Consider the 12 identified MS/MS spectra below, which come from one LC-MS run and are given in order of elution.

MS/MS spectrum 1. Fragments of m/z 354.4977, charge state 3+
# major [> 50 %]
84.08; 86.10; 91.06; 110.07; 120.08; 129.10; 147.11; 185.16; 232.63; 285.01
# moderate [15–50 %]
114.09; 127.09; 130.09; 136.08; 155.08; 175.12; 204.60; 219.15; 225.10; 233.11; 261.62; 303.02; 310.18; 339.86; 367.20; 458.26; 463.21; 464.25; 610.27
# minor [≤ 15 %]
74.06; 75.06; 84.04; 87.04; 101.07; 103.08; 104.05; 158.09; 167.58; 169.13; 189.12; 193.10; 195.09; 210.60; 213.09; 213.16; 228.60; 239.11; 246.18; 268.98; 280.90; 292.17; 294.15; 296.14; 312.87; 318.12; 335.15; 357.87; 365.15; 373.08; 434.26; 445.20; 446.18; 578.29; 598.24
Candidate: ASHGMGGPGYK
Confidence: firm
Calculated monoisotopic mass: 1060.4760 Da
Intensity explained: 35%
Fragment annotation:
y1	147.11
y1(2+)	74.06
y2	310.18
y3	367.20
y4	464.25
y4(2+)	232.63
y6	578.29
b3	296.14
b7	598.24
y1-H2O	129.10
y1-NH3	130.09
y2-H2O	292.17
b4-H2O	335.15
immonium K-NH3	84.08
immonium M	104.05
immonium H	110.07
immonium Y	136.08

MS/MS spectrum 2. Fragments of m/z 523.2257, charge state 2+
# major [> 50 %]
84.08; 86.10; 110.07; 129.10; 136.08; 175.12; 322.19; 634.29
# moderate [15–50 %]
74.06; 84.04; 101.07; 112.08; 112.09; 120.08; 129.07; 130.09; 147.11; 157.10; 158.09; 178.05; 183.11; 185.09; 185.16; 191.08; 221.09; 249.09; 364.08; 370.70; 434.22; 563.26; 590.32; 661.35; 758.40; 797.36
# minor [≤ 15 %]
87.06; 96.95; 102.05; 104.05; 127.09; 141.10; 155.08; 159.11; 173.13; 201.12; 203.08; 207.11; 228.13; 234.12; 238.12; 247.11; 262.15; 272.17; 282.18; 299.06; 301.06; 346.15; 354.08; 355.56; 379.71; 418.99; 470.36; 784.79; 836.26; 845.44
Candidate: M[+15.9949]TYAEAMGR
Confidence: firm
Calculated monoisotopic mass: 1044.4369 Da
Intensity explained: 33%
Fragment annotation:
y1	175.12
y4	434.22
y5	563.26
y6	634.29
y7	797.36
b2	249.09
y1-NH3	158.09
y3-NH3	346.15
b2-CH4SO	185.09
a2	221.09
immonium T	74.06
immonium E-H2O	84.04
immonium E	102.05
immonium M	104.05
immonium R-NH3	112.09
immonium Y	136.08

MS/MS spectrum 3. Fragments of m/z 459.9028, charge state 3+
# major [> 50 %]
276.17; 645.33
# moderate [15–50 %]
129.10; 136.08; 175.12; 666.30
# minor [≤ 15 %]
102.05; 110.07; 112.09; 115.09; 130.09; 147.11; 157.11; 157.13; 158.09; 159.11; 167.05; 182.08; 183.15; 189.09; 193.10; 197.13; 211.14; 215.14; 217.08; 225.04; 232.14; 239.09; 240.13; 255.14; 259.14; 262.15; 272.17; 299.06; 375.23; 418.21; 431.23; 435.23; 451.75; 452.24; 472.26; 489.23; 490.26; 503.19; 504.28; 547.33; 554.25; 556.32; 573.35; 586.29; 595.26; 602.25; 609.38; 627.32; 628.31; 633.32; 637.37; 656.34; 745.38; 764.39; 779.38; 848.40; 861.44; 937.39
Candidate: KPYTPSAEELSR
Confidence: good
Calculated monoisotopic mass: 1376.6936 Da
Intensity explained: 19%
Fragment annotation:
y1	175.12
y2	262.15
y3	375.23
y4	504.28
y5	633.32
b4	490.26
b7	745.38
y1-H2O	157.11
y1-NH3	158.09
b6-H2O	656.34
immonium E	102.05
immonium R-NH3	112.09
immonium Y	136.08

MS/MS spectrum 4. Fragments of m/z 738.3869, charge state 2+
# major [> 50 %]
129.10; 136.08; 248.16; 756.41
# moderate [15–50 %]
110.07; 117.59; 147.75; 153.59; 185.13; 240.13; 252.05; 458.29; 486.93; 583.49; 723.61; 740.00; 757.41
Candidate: LAYEKDPNSPITK
Confidence: good
Calculated monoisotopic mass: 1474.7668 Da
Intensity explained: 51%
Fragment annotation:
y2	248.16
y4	458.29
y7	756.41
b2	185.13
y1-H2O	129.10
immonium Y	136.08

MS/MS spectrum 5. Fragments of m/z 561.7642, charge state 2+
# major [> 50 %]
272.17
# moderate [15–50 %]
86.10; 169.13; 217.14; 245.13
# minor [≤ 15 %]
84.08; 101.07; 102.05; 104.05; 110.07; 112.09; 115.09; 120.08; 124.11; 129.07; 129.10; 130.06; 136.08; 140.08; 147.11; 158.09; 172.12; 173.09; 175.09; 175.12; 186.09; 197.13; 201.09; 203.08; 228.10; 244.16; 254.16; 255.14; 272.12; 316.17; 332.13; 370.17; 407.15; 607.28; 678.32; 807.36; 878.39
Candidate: LMAEAGYDPR
Confidence: firm
Calculated monoisotopic mass: 1121.5175 Da
Intensity explained: 81%
Fragment annotation:
y1	175.12
y2	272.17
y5	607.28
y6	678.32
y7	807.36
y8	878.39
b2	245.13
b3	316.17
y1-NH3	158.09
y2-H2O	254.16
y2-NH3	255.14
y3-NH3	370.17
a2	217.14
internal AG-CO	101.07
internal AG	129.07
internal AE-CO	173.09
internal MA-CO	175.09
internal AE	201.09
internal MA	203.08
internal AEA	272.12
internal MAE	332.13
internal AGYD	407.15
immonium L/I	86.10
immonium E	102.05
immonium M	104.05
immonium R-NH3	112.09
immonium Y	136.08

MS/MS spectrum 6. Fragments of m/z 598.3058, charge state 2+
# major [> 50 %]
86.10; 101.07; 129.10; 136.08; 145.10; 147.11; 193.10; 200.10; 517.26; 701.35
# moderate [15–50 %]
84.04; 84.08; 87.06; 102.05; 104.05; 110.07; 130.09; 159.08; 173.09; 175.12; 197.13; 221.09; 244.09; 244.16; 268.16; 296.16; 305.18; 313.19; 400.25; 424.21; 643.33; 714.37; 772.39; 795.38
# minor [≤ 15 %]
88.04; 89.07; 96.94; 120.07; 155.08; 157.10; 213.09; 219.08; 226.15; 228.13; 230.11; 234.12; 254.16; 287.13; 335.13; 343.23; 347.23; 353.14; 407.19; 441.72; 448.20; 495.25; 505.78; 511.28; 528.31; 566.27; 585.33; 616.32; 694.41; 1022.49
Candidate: [-17.0265]-QLAQAPRPSSGT
Confidence: good
Calculated monoisotopic mass: 1194.5993 Da
Intensity explained: 32%
Fragment annotation:
y1	120.07
y5	448.20
y7	701.35
y8	772.39
b3	296.16
b4	424.21
b5	495.25
y1-H2O	102.05
y2-H2O	159.08
y9-H2O(2+)	441.72
b4-NH3	407.19
a1	84.04
a2	197.13
a3	268.16
internal LAQ	313.19
immonium L/I	86.10
immonium Q	101.07

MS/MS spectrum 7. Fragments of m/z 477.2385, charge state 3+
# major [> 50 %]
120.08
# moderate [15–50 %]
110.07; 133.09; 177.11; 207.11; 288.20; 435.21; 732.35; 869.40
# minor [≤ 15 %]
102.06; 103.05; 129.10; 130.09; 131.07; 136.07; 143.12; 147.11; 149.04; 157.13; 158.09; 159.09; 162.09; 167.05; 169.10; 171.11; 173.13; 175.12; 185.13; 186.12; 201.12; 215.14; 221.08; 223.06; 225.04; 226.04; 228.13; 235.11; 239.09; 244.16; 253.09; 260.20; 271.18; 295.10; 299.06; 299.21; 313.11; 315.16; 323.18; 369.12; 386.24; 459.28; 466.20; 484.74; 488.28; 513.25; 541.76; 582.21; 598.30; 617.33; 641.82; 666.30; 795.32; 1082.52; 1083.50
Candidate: FSLGGVHDEAELR
Confidence: firm
Calculated monoisotopic mass: 1428.6997 Da
Intensity explained: 62%
Fragment annotation:
y1	175.12
y2	288.20
y4	488.28
y5	617.33
y6	732.35
y7	869.40
y7(2+)	435.21
y8(2+)	484.74
y9(2+)	513.25
y10	1082.52
y10(2+)	541.76
y11(2+)	598.30
y12(2+)	641.82
b2	235.11
y1-NH3	158.09
y2-NH3	271.18
a2	207.11
internal LG-CO	143.12
internal LG	171.11
internal SL-CO	173.13
internal SL	201.12
internal LGG	228.13
internal HD	253.09
internal SLGG	315.16
immonium E	102.06
immonium H	110.07
immonium F	120.08

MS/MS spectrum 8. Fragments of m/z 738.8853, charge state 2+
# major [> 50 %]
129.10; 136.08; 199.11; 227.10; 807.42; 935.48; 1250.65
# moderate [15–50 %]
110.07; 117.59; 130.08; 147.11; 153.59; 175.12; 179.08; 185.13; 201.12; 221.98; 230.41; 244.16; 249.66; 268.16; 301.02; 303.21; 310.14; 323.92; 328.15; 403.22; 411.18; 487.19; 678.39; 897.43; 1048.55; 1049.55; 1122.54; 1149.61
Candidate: PETTLQEFVERK
Confidence: firm
Calculated monoisotopic mass: 1475.7620 Da
Intensity explained: 60%
Fragment annotation:
y1	147.11
y2	303.21
y5	678.39
y6	807.42
y7	935.48
y8	1048.55
y9	1149.61
y10	1250.65
b2	227.10
b3	328.15
y1-H2O	129.10
y1-NH3	130.08
b3-H2O	310.14
b4-H2O	411.18
a2	199.11
y8 iso1	1049.55

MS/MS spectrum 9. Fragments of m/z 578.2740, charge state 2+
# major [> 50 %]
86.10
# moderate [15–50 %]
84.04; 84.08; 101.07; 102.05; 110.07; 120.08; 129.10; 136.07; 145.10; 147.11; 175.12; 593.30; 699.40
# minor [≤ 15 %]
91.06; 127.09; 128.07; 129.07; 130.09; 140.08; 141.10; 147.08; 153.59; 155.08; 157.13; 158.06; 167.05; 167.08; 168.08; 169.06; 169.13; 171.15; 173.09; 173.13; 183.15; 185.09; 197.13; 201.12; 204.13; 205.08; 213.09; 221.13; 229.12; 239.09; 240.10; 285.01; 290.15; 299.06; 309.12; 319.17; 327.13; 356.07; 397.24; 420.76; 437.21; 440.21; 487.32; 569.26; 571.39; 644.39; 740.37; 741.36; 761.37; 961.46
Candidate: QGETFGVFDR
Confidence: firm
Calculated monoisotopic mass: 1154.5356 Da
Intensity explained: 25%
Fragment annotation:
y1	175.12
y2	290.15
y3	437.21
y5	593.30
y6	740.37
b2-H2O	168.08
b2-NH3	169.06
a1	101.07
p-H2O(2+)	569.26
immonium E-H2O	84.04
immonium E	102.05
immonium F	120.08

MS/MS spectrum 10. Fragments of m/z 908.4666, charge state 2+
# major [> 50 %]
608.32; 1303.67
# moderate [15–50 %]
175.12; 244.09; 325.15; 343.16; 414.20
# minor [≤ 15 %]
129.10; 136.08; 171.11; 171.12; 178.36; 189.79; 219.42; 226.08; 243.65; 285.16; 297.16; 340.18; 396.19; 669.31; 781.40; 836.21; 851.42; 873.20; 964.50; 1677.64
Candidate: ENVAVPLELAGDPHAGAR
Confidence: good
Calculated monoisotopic mass: 1814.9275 Da
Intensity explained: 81%
Fragment annotation:
y1	175.12
y6	608.32
y9	851.42
y10	964.50
y13	1303.67
b2	244.09
b3	343.16
b4	414.20
b2-H2O	226.08
b3-H2O	325.15
b4-H2O	396.19
internal VA	171.11
internal NVA	285.16
internal PLE	340.18

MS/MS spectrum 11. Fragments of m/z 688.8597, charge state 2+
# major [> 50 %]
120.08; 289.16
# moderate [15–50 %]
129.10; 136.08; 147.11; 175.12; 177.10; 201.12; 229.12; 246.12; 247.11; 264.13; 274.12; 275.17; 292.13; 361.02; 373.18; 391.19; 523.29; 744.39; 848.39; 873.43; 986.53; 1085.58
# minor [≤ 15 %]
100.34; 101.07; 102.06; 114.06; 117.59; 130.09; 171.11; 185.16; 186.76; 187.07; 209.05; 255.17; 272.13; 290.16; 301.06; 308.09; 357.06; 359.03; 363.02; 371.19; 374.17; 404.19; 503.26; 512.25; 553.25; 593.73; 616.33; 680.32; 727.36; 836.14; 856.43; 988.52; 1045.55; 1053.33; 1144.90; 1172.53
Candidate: QYVIEQLVDNR
Confidence: firm
Calculated monoisotopic mass: 1375.7096 Da
Intensity explained: 45%
Fragment annotation:
y1	175.12
y2	289.16
y3	404.19
y4	503.26
y5	616.33
y6	744.39
y7	873.43
y8	986.53
y9	1085.58
b2	292.13
b3	391.19
y2-NH3	272.13
y6-NH3	727.36
y7-NH3	856.43
b2-H2O	274.12
b3-H2O	373.18
b3-NH3	374.17
a1	101.07
a2	264.13
internal IEQ	371.19
immonium E	102.06
immonium Y	136.08

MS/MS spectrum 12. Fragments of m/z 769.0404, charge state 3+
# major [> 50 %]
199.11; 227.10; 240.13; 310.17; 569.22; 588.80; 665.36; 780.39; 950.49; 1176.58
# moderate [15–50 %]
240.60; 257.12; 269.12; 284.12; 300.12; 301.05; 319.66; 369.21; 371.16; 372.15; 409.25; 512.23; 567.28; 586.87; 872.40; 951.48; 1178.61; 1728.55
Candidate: ESPSDALTAVSAPEGIDGQAVYK
Confidence: good
Calculated monoisotopic mass: 2304.1121 Da
Intensity explained: 69%
Fragment annotation:
y2	310.17
y3	409.25
y6	665.36
y7	780.39
y9	950.49
y11	1176.58
y11(2+)	588.80
b9	872.40
b6-H2O	569.22
internal PE-CO	199.11
internal PE	227.10
internal GQA	257.12
internal PEG	284.12
internal PSD	300.12
internal PSDA	371.16
internal DGQA	372.15
internal PEGID	512.23

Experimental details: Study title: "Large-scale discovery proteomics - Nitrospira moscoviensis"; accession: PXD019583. The specimen is from Nitrospira moscoviensis. Experimental condition: run type: fraction series; strain: M-1; genome: NZ_CP011801.1; material: cells; medium: NOB mineral salts medium with nitrite; setting: membrane bioreactor, steady state; extract: soluble protein fraction, high pH reversed-phase fractionated; fraction: high pH fraction 3. Digestion of the proteins employed trypsin. What were the spectra measured on? Q Exactive.